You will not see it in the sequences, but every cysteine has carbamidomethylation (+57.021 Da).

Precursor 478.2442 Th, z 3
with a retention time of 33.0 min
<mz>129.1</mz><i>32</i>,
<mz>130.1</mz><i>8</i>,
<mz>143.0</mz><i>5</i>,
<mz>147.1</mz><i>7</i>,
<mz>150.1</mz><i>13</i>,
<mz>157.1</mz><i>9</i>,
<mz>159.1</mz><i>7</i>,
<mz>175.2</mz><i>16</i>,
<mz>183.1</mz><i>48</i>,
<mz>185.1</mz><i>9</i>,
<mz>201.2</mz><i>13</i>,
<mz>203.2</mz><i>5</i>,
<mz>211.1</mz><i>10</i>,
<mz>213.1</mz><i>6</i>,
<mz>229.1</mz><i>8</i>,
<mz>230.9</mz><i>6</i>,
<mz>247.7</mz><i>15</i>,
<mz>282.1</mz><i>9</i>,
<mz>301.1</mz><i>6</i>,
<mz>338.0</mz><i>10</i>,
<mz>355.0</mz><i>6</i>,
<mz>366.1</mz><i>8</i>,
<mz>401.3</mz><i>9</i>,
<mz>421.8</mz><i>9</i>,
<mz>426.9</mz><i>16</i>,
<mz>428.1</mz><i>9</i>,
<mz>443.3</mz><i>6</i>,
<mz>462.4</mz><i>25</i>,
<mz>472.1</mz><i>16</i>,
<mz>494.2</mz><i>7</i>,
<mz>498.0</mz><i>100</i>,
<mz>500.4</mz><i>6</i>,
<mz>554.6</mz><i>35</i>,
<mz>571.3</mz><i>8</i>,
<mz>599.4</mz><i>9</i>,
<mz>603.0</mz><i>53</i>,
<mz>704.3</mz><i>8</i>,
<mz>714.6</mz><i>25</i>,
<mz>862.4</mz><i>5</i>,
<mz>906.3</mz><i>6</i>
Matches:
- IDPIAAGGEDYRR - very high, 99%
Modified residues: none
Formula: C61H97N19O21
Theoretical neutral mass: 1431.7106 Da
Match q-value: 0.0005
Species: Mycolicibacterium smegmatis
Marked peaks: 175.2 -> y1 +R; 494.2 -> y3 +YR; 247.7 -> y3^2; 426.9 -> y7^2; 462.4 -> y8^2 +A; 498.0 -> y9^2 +A; 554.6 -> y10^2 +I; 603.0 -> y11^2 +P; 229.1 -> b2 +ID; 157.1 -> y1-H2O; 211.1 -> b2-H2O; 282.1 -> b6-H2O^2; 201.2 -> a2

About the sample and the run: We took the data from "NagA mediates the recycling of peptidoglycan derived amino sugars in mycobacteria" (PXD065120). Sample origin: Mycolicibacterium smegmatis. Recorded for this sample: material: whole cells; medium: Middlebrook 7H9; time: mid-exponential phase (OD600 0.8); genotype: nagA deletion mutant. Peptides were generated by digestion with trypsin. Measurements were performed with Orbitrap Fusion as the instrument. Fragment m/z values are accurate only to about 0.5.